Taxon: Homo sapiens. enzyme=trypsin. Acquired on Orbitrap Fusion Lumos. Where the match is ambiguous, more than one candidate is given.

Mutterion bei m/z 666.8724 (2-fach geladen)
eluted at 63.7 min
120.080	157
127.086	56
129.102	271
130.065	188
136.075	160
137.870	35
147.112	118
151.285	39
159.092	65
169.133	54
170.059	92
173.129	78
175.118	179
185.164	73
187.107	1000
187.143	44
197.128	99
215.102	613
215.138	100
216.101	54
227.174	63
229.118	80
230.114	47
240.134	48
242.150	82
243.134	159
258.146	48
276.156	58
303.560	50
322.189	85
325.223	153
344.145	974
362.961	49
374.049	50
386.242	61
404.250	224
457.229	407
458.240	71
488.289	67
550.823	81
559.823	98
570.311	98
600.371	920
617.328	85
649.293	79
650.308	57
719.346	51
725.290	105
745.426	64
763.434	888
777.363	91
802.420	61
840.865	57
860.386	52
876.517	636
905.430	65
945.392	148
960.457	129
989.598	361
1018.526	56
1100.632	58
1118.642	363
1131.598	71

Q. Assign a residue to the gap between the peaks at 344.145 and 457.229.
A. Taking the difference yields 113.084, in agreement with leucine or isoleucine (L/I), residue mass 113.084.

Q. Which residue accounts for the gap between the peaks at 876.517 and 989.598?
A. Subtraction gives 113.081, which matches the residue mass of leucine or isoleucine (L/I) (113.084).

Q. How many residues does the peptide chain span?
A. The peptide is 11 residues long.

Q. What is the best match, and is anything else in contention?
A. DVELLYPVKEK
Reliability: 99%

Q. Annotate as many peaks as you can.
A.
mz,ion
187.107,a2
344.145,b3
600.371,y5
763.434,y6
876.517,y7
215.102,b2
457.229,b4
1118.642,y9
989.598,y8
129.102,y1-H2O
404.250,y3
136.075,imm. Y
243.134,EL internal
325.223,PVK internal
147.112,y1
215.138,EL-CO internal
197.128,PV internal
559.823,y9^2
570.311,b5
550.823,y9-H2O^2
229.118,VE internal
488.289,YPVK internal
745.426,y6-H2O
227.174,LL internal
386.242,y3-H2O
276.156,y2
1100.632,y9-H2O
169.133,PV-CO internal
258.146,y2-H2O

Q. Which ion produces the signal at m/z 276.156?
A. The m/z 276.156 peak is y2, meaning the last 2 residues (EK), charge 1+.

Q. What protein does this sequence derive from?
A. Epoxide hydrolase 1 (EPHX1, P07099), residues 278 to 288.

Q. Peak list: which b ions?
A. b2, b3, b4 and b5.

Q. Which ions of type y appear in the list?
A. y1, y2, y3, y5, y6, y7, y8 and y9.